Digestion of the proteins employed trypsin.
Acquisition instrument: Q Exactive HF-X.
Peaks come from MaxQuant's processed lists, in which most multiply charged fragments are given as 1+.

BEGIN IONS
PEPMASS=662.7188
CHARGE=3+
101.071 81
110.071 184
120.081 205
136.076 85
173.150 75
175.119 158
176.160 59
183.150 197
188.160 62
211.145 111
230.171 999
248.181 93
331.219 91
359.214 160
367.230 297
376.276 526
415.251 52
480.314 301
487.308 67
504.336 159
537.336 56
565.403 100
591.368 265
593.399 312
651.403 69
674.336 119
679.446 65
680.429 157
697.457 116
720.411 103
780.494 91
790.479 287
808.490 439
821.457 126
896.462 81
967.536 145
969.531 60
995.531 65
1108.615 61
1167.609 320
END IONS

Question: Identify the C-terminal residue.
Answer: It is lysine (K).

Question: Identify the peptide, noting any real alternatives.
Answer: (tmt)-HLLSQPLFTESQK(tmt) [near certain, 99%]

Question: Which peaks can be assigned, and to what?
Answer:
- 101.071: imm. Q
- 110.071: imm. H
- 120.081: imm. F
- 183.150: internal PL-CO
- 211.145: internal PL
- 230.171: cleaved tag
- 367.230: b1
- 376.276: y1
- 480.314: b2
- 487.308: y2-NH3
- 504.336: y2
- 565.403: a3
- 591.368: y3
- 593.399: b3
- 680.429: b4
- 720.411: y4
- 780.494: a5
- 790.479: b5-H2O
- 808.490: b5
- 821.457: y5

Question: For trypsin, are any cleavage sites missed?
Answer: Missed cleavages: none.

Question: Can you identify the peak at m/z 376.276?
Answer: The annotation at m/z 376.276 is y1, which stands for the last residue (K), charge 1+.

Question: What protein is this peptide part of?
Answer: ATP-dependent RNA helicase DDX24 (DDX24, Q9GZR7), residues 794 to 806.